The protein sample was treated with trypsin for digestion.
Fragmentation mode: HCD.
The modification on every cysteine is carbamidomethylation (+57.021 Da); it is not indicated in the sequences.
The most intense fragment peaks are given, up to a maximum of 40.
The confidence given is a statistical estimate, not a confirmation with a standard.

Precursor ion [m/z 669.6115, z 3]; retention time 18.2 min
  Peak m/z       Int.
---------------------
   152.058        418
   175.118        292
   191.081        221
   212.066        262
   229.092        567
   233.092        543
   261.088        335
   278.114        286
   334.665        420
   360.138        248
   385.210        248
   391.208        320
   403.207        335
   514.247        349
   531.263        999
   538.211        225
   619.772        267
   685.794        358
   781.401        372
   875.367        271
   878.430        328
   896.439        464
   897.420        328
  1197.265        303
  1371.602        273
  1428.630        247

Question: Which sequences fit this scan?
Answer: YNNNMDNNMDIHQNNR
Confidence in the match: near certain, 99%

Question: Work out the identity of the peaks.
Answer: 531.263 -> y_4, 229.092 -> int(NN), 896.439 -> y_7, 334.665 -> y_5 2+, 781.401 -> y_6, 685.794 -> y_11 2+, 514.247 -> y_8 2+, 261.088 -> b_2-NH3, 403.207 -> y_3, 878.430 -> y_7-H2O, 391.208 -> y_6 2+, 175.118 -> y_1, 278.114 -> b_2, 619.772 -> y_10-NH3 2+

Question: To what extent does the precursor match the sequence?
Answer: A theoretical m/z of 669.6112 puts the error at +0.4 ppm.

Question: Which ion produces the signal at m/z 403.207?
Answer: Identity of m/z 403.207: y_3 - the last 3 residues (NNR), charge 1+.